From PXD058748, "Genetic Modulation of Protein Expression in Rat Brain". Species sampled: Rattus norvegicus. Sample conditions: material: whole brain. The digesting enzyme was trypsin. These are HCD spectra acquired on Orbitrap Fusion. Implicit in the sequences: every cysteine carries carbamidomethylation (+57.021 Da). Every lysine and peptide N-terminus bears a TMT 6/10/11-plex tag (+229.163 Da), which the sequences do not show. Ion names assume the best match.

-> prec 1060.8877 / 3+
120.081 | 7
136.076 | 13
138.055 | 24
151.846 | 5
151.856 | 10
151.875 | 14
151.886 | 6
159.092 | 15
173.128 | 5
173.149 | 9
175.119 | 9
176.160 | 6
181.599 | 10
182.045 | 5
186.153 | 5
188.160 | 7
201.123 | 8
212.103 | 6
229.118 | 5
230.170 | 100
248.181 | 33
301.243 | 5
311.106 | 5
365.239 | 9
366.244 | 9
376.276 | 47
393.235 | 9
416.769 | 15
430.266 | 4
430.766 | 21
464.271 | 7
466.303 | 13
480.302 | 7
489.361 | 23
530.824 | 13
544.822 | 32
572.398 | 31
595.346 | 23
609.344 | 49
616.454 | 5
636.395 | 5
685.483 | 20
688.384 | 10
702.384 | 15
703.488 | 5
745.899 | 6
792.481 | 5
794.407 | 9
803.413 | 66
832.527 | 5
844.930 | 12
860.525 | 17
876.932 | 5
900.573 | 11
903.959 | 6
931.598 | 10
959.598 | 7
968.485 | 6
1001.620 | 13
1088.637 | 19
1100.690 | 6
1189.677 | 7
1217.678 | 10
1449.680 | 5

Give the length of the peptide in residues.
21 amino acid residues.

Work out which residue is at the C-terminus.
K (lysine).

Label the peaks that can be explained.
  376.276 y1 +K
  489.361 y2 +L
  636.395 y3 +M(+15.99)
  366.244 b3++ +GKS
  860.525 b4 +E
  430.766 b4++
  959.598 b5 +V
  480.302 b5++
  1088.637 b6 +E
  544.822 b6++
  1217.678 b7 +E
  609.344 b7++
  702.384 b8++ +W
  745.899 b9++ +S
  803.413 b10++ +D
  876.932 b11++ +M(+15.99)
  572.398 y3-CH4SO
  685.483 y4-CH4SO
  900.573 y6-CH4SO
  1001.620 y7-CH4SO
  1100.690 y8-CH4SO
  794.407 b10-H2O++
  616.454 a2
  703.488 a3
  832.527 a4
  931.598 a5
  1189.677 a7
  173.128 int TV-CO
  201.123 int TV
  229.118 int EV
  311.106 int M(+15.99)Y
  136.076 Imm-Y
  159.092 Imm-W
  230.170 whole tag

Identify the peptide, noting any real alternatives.
* GKSEVEEWSDM(+15.99)YTVTSQLM(+15.99)LK (near certain)

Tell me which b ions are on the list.
b3, b4, b5, b6, b7, b8, b9, b10 and b11.

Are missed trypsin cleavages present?
The sequence shows 1: after K2.